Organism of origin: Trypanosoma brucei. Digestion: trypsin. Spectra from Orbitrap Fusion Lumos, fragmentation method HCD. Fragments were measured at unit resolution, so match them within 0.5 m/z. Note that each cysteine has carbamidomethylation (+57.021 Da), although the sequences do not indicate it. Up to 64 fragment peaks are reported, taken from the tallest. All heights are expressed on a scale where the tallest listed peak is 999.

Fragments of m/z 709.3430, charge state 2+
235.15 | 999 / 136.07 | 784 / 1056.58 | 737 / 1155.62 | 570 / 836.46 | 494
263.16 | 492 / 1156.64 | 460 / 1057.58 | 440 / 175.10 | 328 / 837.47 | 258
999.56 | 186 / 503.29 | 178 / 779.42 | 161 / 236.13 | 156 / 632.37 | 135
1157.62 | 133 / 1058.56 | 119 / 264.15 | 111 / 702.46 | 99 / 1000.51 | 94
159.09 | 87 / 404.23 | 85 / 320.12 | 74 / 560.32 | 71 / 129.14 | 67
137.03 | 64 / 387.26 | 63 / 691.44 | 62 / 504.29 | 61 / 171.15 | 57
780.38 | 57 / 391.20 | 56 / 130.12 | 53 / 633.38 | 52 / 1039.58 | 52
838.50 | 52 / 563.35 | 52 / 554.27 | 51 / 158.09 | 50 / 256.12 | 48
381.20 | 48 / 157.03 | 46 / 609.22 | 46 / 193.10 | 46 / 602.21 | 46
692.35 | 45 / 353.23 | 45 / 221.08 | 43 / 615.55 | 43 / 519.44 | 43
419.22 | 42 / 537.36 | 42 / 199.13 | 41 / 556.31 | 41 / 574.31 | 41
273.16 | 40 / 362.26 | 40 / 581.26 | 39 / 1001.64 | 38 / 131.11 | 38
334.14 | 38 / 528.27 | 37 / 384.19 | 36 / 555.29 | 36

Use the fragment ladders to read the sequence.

The precursor at m/z 709.3430, charge 2+, has a neutral mass of 1416.671 Da.

y ladder (C-terminus first), start = water + proton (19.018):
y1 175.10: +156.08 = R
y3 404.23: +229.13 = a gap consistent with D + N, or K/Q + T
y4 503.29: +99.06 = V
y5 632.37: +129.08 = E
y6 779.42: +147.05 = F
y7 836.46: +57.04 = G
y8 999.56: +163.10 = Y
y9 1056.58: +57.02 = G
y10 1155.62: +99.04 = V
Difference between MH+ and the last y ion: 262.06 = a gap consistent with D + F, or D + M(+15.99), or M + M, or V + Y

The b-ion series, read from the N-terminus, with a start of 1.007 (one proton):
b2 263.16: +262.15 = a gap consistent with D + F, or D + M(+15.99), or M + M, or V + Y
b3 362.26: +99.10 = V
b4 419.22: +56.96 = G

What the steps support is [gap 262.15]VGYGFEV[gap 229.13]R; they leave the rest open.

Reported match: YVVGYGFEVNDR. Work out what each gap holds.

262.15 = YV (calculated 262.132)
229.13 = ND (calculated 229.070)
The whole peptide comes to 1416.667 Da, against 1416.671 measured.

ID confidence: 0.99
Matched peaks:
ion	m/z
y1+	175.10
y3+	404.23
y4+	503.29
y5+	632.37
y6+	779.42
y7+	836.46
y8+	999.56
y9+	1056.58
y10+	1155.62
b2+	263.16
b3+	362.26
b4+	419.22
y1-NH3+	158.09
y2-NH3+	273.16
y3-NH3+	387.26
y9-NH3+	1039.58
a2+	235.15
a4+	391.20
a5+	554.27
y4+ iso1	504.29
y5+ iso1	633.38
y6+ iso1	780.38
y7+ iso1	837.47
y8+ iso1	1000.51
y9+ iso1	1057.58
y10+ iso1	1156.64